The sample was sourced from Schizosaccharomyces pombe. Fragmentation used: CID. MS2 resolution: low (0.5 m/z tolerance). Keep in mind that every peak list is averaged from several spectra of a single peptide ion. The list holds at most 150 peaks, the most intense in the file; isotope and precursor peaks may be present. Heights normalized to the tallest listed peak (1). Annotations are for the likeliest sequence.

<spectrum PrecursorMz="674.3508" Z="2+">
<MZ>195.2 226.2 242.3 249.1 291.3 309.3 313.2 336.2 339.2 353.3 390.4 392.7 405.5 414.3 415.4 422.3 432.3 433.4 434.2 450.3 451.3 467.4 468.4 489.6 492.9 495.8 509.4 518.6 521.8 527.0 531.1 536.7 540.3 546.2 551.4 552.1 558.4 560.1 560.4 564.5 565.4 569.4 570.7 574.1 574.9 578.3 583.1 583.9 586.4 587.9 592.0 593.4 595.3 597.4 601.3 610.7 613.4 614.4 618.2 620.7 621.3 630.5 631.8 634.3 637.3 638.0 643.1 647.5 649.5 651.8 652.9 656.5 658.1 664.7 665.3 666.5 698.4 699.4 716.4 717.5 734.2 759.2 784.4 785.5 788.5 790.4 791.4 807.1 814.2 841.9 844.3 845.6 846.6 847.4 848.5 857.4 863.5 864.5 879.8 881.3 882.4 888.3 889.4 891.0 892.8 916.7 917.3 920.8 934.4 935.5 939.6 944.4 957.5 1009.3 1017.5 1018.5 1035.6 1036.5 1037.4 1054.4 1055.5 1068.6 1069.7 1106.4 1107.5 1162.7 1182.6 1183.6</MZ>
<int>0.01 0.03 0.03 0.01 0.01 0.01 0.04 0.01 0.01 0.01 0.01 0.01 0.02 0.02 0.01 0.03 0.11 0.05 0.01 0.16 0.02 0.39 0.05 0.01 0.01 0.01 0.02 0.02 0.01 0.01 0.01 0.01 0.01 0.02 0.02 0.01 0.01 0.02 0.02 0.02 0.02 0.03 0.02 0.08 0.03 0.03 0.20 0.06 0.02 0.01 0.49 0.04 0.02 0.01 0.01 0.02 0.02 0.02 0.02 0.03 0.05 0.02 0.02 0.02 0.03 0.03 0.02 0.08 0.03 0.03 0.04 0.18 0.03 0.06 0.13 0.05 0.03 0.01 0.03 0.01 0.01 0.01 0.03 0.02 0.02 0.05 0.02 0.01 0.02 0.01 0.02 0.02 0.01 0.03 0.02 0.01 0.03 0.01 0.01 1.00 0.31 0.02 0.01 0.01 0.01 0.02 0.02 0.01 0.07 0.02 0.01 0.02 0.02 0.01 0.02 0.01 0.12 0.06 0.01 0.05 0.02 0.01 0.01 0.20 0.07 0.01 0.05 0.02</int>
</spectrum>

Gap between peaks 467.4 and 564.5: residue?
It works out to 97.1, which fits proline (P) (residue mass 97.1).

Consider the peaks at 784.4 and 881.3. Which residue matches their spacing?
The gap is 96.9, which matches proline (P), residue mass 97.1.

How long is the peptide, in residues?
The peptide has 12 residues.

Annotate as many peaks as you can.
ion	m/z
b2	242.3
y2	313.2
b4-NH3	450.3
b4-NH3 iso1	451.3
b4	467.4
b4 iso1	468.4
b5	564.5
b11 2+	592.0
parent-H2O 2+	665.3
y7	784.4
b7	790.4
b7 iso1	791.4
b8	847.4
y8-H2O	863.5
y8-H2O iso1	864.5
y8	881.3
y8 iso1	882.4
b9	934.4
b9 iso1	935.5
b10	1035.6
b10 iso1	1036.5
y10	1106.4
y10 iso1	1107.5
b11	1182.6
b11 iso1	1183.6

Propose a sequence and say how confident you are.
KLPQPPEGSTFF 99%

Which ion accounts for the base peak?
For m/z 881.3, the assignment is y8: the last 8 residues (PPEGSTFF), charge 1+.